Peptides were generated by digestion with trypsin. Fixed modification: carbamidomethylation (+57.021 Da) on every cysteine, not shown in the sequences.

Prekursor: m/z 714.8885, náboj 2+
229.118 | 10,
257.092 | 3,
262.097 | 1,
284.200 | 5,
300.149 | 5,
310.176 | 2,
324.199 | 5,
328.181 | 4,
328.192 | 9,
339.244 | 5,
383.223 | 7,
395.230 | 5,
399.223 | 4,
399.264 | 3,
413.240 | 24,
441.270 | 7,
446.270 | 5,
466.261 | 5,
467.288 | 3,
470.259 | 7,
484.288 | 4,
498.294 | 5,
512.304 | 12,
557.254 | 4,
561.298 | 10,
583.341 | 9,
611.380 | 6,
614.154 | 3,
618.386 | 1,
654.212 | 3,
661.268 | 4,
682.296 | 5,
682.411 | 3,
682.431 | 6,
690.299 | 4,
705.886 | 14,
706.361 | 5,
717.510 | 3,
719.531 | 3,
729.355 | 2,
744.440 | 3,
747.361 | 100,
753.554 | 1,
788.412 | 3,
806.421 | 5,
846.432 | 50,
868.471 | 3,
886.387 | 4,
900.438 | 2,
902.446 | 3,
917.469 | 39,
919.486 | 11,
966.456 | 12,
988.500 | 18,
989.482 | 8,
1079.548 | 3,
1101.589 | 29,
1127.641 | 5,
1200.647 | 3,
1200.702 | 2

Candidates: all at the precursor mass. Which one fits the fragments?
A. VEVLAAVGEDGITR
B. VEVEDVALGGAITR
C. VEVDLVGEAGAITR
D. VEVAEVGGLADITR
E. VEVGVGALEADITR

It's A: VEVLAAVGEDGITR. Matching the b and y ions to the spectrum gives 15 for A, 4 for B, 4 for C, 5 for D and 4 for E.

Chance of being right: 0.99
Fragment annotation:
b2: 229.118
b3-H2O: 310.176
b3: 328.192
EVLA internal: 413.240
b4: 441.270
y4: 446.270
b5: 512.304
y5: 561.298
b6: 583.341
b7: 682.411
parent-H2O 2+: 705.886
parent-NH3 2+: 706.361
y7-H2O: 729.355
y7: 747.361
y8: 846.432
b9: 868.471
y9-NH3: 900.438
y9: 917.469
y10: 988.500
y11: 1101.589
y12: 1200.647